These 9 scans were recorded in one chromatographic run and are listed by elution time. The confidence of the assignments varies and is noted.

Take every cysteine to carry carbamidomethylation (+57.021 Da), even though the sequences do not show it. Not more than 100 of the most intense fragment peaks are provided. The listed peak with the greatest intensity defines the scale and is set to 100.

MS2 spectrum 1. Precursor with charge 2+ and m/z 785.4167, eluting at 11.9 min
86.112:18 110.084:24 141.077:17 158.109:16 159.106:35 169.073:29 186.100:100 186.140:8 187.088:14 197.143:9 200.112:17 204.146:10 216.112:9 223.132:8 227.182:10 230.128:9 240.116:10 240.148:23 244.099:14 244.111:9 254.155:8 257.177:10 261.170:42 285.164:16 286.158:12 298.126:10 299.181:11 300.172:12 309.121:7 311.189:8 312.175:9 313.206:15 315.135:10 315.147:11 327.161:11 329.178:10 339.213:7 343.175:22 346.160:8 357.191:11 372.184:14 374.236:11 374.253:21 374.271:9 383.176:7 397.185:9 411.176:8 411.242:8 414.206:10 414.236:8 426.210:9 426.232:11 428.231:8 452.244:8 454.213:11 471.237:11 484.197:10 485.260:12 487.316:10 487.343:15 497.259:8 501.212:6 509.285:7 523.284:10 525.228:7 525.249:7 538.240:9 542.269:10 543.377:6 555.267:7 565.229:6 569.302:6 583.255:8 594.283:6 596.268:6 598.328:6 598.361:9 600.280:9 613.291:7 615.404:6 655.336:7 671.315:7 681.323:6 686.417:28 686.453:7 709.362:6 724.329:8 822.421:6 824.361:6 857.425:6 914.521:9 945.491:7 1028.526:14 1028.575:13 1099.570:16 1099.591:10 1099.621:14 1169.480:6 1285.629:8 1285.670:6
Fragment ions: 374.24 = y4; 487.32 = y5; 615.40 = y6; 686.42 = y7; 914.52 = y9; 1028.58 = y10; 1099.62 = y11; 1285.67 = y12; 285.16 = b3; 471.24 = b4; 542.27 = b5; 598.36 = y6-NH3; 454.21 = b4-NH3; 525.25 = b5-NH3
Best hit: ANVWANEVAQILGGK (confidence 90%)
Chemical formula: C70H112N20O21; Precursor mass error: -7.8 ppm; Source protein: Alanine--tRNA ligase (alaS, P56452); Observed mass: 1568.819 Da

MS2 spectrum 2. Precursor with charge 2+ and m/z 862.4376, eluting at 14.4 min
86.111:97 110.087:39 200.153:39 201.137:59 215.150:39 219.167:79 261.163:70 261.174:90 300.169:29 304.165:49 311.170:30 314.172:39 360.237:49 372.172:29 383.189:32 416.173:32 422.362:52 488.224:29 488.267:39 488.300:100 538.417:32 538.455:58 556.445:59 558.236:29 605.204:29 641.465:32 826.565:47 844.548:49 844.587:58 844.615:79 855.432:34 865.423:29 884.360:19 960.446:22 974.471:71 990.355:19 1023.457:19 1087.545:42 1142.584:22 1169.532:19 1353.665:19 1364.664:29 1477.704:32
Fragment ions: 304.17 = y2; 488.27 = y4; 974.47 = y8; 1087.55 = y9; 1364.66 = y11; 1477.70 = y12; 360.24 = b3
Best hit: VFLNYLEELDALER (confidence 45%); else VFINYLEELDALER (confidence 45%)
The sequence fits with Ile and with Leu.
Observed mass: 1722.861 Da

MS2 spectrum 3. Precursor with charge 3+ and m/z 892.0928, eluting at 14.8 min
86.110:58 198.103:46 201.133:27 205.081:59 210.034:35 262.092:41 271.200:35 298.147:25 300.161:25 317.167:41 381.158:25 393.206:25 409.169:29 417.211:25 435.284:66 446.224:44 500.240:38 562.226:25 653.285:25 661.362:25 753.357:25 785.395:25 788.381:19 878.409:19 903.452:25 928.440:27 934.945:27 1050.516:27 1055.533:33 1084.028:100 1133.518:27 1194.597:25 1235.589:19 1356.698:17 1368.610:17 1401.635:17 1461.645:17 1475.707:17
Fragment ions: 435.28 = y3; 934.95 = y17++; 1055.53 = y20++; 1084.03 = y21++; 1235.59 = y24++; 262.09 = b3; 409.17 = b4; 1461.65 = y13-NH3; 788.38 = b9-H2O; 381.16 = a4; 500.24 = internal-DRVE
Best hit: M(+15.99)GGFVGGAIGGYIGSEVGDRVEDFIR (confidence 90%)
Chemical formula: C117H180N32O38S; Precursor mass error: -10.9 ppm; Observed mass: 2673.257 Da

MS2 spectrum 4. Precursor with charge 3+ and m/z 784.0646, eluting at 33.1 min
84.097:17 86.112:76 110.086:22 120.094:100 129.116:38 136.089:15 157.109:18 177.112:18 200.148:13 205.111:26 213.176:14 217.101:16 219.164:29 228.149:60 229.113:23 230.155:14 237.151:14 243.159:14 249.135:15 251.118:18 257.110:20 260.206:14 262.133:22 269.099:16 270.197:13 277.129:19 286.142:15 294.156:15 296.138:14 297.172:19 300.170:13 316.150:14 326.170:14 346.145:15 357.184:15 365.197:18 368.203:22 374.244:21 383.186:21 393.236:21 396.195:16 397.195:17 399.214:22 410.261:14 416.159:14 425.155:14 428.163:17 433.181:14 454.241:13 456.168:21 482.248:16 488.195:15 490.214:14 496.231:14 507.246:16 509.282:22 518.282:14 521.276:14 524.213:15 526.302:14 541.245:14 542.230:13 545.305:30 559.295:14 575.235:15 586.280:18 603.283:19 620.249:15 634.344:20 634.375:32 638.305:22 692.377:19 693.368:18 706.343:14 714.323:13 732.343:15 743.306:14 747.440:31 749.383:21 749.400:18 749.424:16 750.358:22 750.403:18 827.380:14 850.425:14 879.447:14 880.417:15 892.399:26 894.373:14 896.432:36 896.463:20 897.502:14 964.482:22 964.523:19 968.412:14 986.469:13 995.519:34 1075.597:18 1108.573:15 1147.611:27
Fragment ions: 294.16 = y2; 365.20 = y3; 393.24 = b4; 521.28 = b5; 634.38 = b6; 747.44 = b7; 482.25 = b9++; 1147.61 = b11; 277.13 = y2-NH3; 743.31 = y13-NH3++; 850.43 = y15-NH3++
Best hit: GVVHQLITDLAVFEFSDNAM(+15.99)K (confidence 90%)
Chemical formula: C105H164N26O33S; Precursor mass error: +1.9 ppm; Source protein: ScoB (scoB, Q9F4N4); Observed mass: 2349.172 Da

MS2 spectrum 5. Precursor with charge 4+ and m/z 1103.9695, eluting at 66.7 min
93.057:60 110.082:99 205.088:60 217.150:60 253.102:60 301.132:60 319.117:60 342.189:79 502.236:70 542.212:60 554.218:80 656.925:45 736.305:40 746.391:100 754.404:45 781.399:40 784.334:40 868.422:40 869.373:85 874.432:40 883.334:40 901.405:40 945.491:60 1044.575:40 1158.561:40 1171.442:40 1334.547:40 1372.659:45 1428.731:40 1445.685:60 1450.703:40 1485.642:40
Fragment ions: 746.39 = y6; 874.43 = y7; 945.49 = y8; 1044.58 = y9; 1158.56 = y10; 1445.69 = y13; 1428.73 = y13-NH3; 736.31 = b14-H2O++
Best hit: MGNANMIDSM(+15.99)VHDGLWDAFNDYHM(+15.99)GITADNVAQAYHISR (confidence 10%); else MGNANM(+15.99)IDSMVHDGLWDAFNDYHM(+15.99)GITADNVAQAYHISR (confidence 10%); else M(+15.99)GNANMIDSMVHDGLWDAFNDYHM(+15.99)GITADNVAQAYHISR (confidence 10%); else MGNANM(+15.99)IDSM(+15.99)VHDGLWDAFNDYHMGITADNVAQAYHISR (confidence 10%)
Localization is not certain.
Observed mass: 4411.849 Da

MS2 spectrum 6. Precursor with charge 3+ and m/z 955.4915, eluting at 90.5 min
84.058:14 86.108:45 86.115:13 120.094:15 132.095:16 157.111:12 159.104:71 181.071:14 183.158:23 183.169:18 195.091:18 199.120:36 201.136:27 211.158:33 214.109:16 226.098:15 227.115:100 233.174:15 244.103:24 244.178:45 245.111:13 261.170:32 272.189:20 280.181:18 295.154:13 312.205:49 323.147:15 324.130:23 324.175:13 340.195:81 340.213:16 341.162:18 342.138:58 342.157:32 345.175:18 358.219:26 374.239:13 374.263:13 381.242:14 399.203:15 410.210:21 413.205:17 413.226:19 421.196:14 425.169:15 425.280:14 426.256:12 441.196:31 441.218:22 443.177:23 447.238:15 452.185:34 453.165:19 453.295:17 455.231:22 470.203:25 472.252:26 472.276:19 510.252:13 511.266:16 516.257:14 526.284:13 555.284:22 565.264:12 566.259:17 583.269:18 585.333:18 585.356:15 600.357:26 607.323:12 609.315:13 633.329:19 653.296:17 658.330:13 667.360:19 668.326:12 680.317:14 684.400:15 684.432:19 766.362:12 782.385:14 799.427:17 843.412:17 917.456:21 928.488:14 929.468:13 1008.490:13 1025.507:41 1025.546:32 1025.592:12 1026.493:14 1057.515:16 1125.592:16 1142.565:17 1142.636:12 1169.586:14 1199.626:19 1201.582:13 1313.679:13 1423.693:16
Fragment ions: 358.22 = y3; 472.25 = y4; 585.33 = y5; 684.40 = y6; 799.43 = y7; 928.49 = y8; 1025.51 = y9; 1423.69 = y13; 470.20 = b4; 583.27 = b5; 843.41 = b7; 1142.57 = b9; 340.20 = y3-H2O; 455.23 = y4-NH3; 667.36 = y6-NH3; 782.39 = y7-NH3; 1008.49 = y9-NH3; 555.28 = y10-NH3++; 323.15 = b3-H2O; 324.13 = b3-NH3; 452.19 = b4-H2O; 453.17 = b4-NH3; 565.26 = b5-H2O; 566.26 = b5-NH3; 1125.59 = b9-NH3; 374.24 = internal-IIF; 441.20 = internal-PEDV; 443.18 = internal-TPED; 447.24 = internal-FIW; 668.33 = internal-PEDVLN; 1026.49 = y9 13C
Best hit: ENPEIIFIWWISPLTPEDVLNNPK (confidence 95%)
Chemical formula: C136H202N30O38; Precursor mass error: -9.4 ppm; Observed mass: 2863.453 Da

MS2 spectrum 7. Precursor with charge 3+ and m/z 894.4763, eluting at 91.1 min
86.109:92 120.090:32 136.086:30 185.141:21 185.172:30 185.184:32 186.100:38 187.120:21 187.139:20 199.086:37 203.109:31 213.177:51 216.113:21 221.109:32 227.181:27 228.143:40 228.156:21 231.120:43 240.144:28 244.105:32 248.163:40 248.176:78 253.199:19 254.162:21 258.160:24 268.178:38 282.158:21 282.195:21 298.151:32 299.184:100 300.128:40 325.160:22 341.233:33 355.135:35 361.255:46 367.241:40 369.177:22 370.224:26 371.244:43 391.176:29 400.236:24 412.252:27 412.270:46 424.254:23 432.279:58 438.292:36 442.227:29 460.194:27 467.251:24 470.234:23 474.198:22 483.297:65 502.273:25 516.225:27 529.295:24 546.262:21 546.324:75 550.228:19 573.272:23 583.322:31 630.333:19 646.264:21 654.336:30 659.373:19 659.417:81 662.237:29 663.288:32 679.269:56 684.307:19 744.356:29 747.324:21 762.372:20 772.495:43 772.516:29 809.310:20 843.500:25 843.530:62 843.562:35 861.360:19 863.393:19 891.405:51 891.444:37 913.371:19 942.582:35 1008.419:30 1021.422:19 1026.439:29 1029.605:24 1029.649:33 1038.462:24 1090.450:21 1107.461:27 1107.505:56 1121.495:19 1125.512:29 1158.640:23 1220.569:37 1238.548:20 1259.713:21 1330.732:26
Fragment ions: 248.16 = y2; 361.26 = y3; 432.28 = y4; 546.32 = y5; 659.42 = y6; 772.50 = y7; 843.53 = y8; 942.58 = y9; 1029.65 = y10; 1158.64 = y11; 1259.71 = y12; 1330.73 = y13; 762.37 = b7; 891.41 = b8; 1038.46 = b9; 1125.51 = b10; 1238.55 = b11; 529.30 = y5-NH3; 502.27 = b5-H2O; 630.33 = b6-H2O; 744.36 = b7-H2O; 1021.42 = b9-NH3; 1107.51 = b10-H2O; 1220.57 = b11-H2O; 185.17 = a2; 412.25 = internal-ALLN
Best hit: VLYGSQNEFSLLATESVALLNALTK (confidence 99%)
Chemical formula: C121H197N29O39; Precursor mass error: -9.4 ppm; Source protein: Hop family outer membrane protein HopG (hopG, A0A7K1NYY5); Observed mass: 2680.407 Da

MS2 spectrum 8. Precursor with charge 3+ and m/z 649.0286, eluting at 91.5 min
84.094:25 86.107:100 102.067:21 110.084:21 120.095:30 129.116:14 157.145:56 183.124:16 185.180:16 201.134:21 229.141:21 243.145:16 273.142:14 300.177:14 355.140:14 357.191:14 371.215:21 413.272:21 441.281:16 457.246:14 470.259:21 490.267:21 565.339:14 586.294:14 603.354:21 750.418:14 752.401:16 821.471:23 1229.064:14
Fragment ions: 490.27 = y5; 603.35 = y6; 750.42 = y7; 821.47 = y8; 752.40 = b7-NH3
Best hit: ALDLVQELLEAFLQSGAK (confidence 60%)
Observed mass: 1944.064 Da

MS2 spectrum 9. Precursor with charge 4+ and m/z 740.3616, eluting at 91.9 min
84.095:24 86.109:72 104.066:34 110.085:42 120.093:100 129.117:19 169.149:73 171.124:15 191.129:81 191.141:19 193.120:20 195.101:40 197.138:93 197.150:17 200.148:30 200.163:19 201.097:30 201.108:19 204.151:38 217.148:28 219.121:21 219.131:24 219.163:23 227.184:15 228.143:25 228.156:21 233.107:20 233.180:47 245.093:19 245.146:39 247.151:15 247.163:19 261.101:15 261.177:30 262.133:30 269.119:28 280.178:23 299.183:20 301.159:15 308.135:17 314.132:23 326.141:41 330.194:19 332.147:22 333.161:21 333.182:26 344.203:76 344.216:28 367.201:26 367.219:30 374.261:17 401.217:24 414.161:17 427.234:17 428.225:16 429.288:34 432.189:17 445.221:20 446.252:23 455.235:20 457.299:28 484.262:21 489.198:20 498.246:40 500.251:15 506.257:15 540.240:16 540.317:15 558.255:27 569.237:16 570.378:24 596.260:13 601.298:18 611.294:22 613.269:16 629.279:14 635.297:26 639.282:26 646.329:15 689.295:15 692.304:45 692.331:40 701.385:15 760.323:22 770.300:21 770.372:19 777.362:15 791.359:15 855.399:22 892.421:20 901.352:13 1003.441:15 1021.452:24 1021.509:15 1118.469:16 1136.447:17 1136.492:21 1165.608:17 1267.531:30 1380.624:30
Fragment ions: 367.20 = y3; 498.25 = y4; 635.30 = y5; 692.33 = y6; 791.36 = y7; 892.42 = y8; 1021.45 = y9; 1136.49 = y10; 1267.53 = y11; 1380.62 = y12; 219.12 = b2; 333.16 = b3; 446.25 = b4; 646.33 = b6; 777.36 = b7; 1021.51 = b9; 1118.47 = y10-H2O; 201.10 = b2-H2O; 428.23 = b4-H2O; 500.25 = b5-NH3; 629.28 = b6-NH3; 760.32 = b7-NH3; 1003.44 = b9-H2O
Best hit: AFNLAEMLMTPVFLLMDETVGHMYGK (confidence 99%)
Chemical formula: C134H208N30O37S4; Precursor mass error: -0.9 ppm; Observed mass: 2957.417 Da

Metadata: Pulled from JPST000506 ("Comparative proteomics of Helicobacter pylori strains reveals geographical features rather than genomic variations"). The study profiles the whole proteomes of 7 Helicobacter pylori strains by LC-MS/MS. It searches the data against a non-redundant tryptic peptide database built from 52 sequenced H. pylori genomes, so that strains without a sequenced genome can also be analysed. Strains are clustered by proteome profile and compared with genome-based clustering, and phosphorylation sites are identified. Recorded for this sample: organism: Helicobacter pylori. The sample was digested using trypsin.